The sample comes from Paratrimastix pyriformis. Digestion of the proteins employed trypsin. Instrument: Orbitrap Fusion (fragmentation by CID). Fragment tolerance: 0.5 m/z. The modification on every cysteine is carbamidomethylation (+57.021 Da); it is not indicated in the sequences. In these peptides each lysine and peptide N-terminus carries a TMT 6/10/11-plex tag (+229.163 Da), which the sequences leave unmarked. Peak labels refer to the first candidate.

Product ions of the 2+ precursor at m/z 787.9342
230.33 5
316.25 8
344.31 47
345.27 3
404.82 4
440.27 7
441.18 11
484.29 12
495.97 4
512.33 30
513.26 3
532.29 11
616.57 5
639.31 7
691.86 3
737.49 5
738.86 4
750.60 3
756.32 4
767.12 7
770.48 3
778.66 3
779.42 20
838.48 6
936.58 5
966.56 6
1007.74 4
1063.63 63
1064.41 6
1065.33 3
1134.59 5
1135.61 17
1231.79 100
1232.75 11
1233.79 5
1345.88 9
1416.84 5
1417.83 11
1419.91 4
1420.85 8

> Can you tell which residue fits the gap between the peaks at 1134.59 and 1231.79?
The residue matching the gap of 97.20 is proline (P), residue mass 97.05.

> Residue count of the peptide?
Number of residues: 14.

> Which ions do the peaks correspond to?
- 440.27: y4
- 639.31: y6 +AQ
- 838.48: y8 +AQ
- 966.56: y10 +GA
- 1063.63: y11 +P
- 532.29: y11^2+
- 1134.59: y12 +A
- 1231.79: y13 +P
- 616.57: y13^2+
- 344.31: b1 +N
- 441.18: b2 +P
- 512.33: b3 +A
- 737.49: b6 +PGA
- 936.58: b8 +AQ
- 1007.74: b9 +A
- 1135.61: b10 +Q
- 316.25: a1
- 484.29: a3
- 513.26: b3 isotope

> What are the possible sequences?
NPAPGAAQAQPAPR
How sure: 0.99

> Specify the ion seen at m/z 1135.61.
m/z 1135.61 is due to b10, that is, the first 10 residues (NPAPGAAQAQ), charge 1+.

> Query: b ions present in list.
b1, b2, b3, b6, b8, b9 and b10.